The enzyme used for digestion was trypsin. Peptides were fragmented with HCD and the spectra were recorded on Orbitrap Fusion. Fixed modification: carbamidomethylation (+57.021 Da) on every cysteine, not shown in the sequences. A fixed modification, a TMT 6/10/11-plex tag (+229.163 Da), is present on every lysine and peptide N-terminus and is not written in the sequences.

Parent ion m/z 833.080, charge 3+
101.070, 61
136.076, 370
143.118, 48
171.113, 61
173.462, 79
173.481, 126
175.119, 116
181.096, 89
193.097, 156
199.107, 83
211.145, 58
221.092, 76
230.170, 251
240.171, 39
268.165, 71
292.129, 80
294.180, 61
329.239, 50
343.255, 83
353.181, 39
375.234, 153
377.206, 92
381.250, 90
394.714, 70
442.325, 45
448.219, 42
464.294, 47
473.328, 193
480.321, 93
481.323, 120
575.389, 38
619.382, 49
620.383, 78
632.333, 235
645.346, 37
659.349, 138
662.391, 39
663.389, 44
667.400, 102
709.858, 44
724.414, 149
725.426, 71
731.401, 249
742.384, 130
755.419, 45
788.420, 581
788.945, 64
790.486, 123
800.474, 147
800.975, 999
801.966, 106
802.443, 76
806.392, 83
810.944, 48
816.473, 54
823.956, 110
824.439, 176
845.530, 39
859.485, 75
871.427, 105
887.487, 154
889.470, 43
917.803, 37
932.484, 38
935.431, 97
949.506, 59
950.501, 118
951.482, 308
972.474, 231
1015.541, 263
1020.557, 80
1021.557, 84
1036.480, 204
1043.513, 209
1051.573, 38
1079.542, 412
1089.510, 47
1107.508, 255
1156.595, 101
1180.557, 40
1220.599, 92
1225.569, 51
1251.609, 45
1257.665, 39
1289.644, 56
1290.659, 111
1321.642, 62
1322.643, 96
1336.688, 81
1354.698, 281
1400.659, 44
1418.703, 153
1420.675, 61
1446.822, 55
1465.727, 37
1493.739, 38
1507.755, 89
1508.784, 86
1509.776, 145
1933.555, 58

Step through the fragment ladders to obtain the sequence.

The 3+ precursor at m/z 833.080 corresponds to a neutral mass of 2496.218 Da.

The y series goes from the C-terminus, and its starting value is water plus a proton (19.018):
y1 175.119: +156.101 = R
y ion 659.349: +484.230 = a gap, left open
y ion 806.392: +147.043 = M(+15.99)
y ion 935.431: +129.039 = E
y ion 1036.480: +101.049 = T
y ion 1107.508: +71.028 = A
y ion 1220.599: +113.091 = L/I
y ion 1321.642: +101.043 = T
y ion 1418.703: +97.061 = P
What remains between the final y ion and the whole peptide (MH+)? 1078.52 = a gap, left open

b series from the N-terminal end, starting value H+ (1.007):
b1 377.206: +376.199 = M(+15.99) with the terminal +229.16
b ion 632.333: +255.127 = a gap, left open
b ion 731.401: +99.068 = V
b ion 788.420: +57.019 = G
b ion 951.482: +163.062 = Y
b ion 1079.542: +128.060 = Q

The steps fix M[+15.9949][255.127 Da]VGYQPTLATEM[+15.9949][484.230 Da]R, where a mass stands for residues that they leave open. Any L could be I.

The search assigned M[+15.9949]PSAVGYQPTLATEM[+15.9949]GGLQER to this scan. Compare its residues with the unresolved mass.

PSA accounts for the 255.127 gap (calc. 255.122).
GGLQE accounts for the 484.230 gap (calc. 484.228).
The whole peptide comes to 2496.219 Da, against 2496.218 measured.

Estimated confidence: confident, 99%
Peak assignments: {"immonium Q": 101.07, "immonium Y": 136.08, "y_1": 175.12, "tag ion": 230.17, "b_1": 377.21, "internal VGYQ": 448.22, "b_4": 632.33, "y_6": 659.35, "b_5-CH4SO": 667.40, "y_13²⁺": 709.86, "b_5": 731.40, "y_7-CH4SO": 742.38, "b_6": 788.42, "y_7": 806.39, "y_8-CH4SO": 871.43, "b_7-CH4SO": 887.49, "y_8": 935.43, "b_7": 951.48, "y_9-CH4SO": 972.47, "b_8-CH4SO": 1015.54, "y_9": 1036.48, "y_10-CH4SO": 1043.51, "b_8": 1079.54, "y_10-H2O": 1089.51, "y_10": 1107.51, "y_11-CH4SO": 1156.60, "y_11": 1220.60, "y_12": 1321.64, "y_12 M+1": 1322.64, "y_13-CH4SO": 1354.70, "y_13": 1418.70}